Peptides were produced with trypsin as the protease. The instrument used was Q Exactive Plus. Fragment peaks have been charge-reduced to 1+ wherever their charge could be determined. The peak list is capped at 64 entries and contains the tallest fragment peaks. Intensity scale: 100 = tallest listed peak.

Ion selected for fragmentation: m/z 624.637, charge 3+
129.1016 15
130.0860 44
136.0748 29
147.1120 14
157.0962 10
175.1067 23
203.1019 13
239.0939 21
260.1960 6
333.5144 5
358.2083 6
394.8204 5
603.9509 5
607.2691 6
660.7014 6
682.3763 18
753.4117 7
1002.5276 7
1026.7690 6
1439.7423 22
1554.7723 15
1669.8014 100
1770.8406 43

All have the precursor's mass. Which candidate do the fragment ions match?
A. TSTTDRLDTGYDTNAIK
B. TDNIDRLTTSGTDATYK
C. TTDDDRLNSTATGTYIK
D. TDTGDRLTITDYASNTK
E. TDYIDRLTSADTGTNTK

Which one? C, TTDDDRLNSTATGTYIK.

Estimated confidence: confident
Peak labels: [(129.1016, "y1-H2O"), (130.0860, "y1-NH3"), (136.0748, "Y immonium"), (147.1120, "y1"), (175.1067, "a2"), (203.1019, "b2"), (260.1960, "y2"), (682.3763, "y6"), (753.4117, "y7"), (1439.7423, "y13"), (1554.7723, "y14"), (1669.8014, "y15"), (1770.8406, "y16")]